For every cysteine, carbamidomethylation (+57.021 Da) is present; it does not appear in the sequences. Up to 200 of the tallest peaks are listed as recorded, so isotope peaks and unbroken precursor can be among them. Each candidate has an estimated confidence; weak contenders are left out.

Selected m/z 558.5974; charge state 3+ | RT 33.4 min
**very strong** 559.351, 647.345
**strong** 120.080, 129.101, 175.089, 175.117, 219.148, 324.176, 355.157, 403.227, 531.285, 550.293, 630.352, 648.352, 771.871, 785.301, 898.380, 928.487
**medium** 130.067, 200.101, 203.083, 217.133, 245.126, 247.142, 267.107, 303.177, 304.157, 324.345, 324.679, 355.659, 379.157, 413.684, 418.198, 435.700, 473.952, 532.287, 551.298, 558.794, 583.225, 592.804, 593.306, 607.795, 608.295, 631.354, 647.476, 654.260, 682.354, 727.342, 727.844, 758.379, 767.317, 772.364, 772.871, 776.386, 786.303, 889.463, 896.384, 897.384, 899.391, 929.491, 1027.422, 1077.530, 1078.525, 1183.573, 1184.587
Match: MAQEHGMIEPFVER - very high, 99%
Modifications: none
Theoretical neutral mass: 1672.7701 Da
Explained intensity: 61%
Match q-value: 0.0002
Measured neutral mass: 1672.770 Da
Assigned peaks:
* 120.080 = imm. F
* 175.089 = a2
* 175.117 = y1
* 200.101 = internal AQ
* 203.083 = b2
* 217.133 = internal PF-CO
* 219.148 = internal FV-CO
* 245.126 = internal PF
* 247.142 = internal FV
* 267.107 = internal EH
* 304.157 = y2
* 324.176 = y5 2+
* 324.679 = y5 2+ isotope
* 403.227 = y3
* 550.293 = y4
* 551.298 = y4 isotope
* 607.795 = y10 2+
* 608.295 = y10 2+ isotope
* 647.345 = y5
* 648.352 = y5 isotope
* 654.260 = b6
* 727.342 = y12-H2O 2+
* 727.844 = y12-H2O 2+ isotope
* 758.379 = y6-H2O
* 771.871 = y13 2+
* 776.386 = y6
* 785.301 = b7
* 786.303 = b7 isotope
* 889.463 = y7
* 898.380 = b8
* 899.391 = b8 isotope
* 1027.422 = b9
* 1077.530 = y9
* 1078.525 = y9 isotope

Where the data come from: The digesting enzyme was trypsin. Tandem mass spectra were obtained on Orbitrap Exploris 480 by means of HCD fragmentation.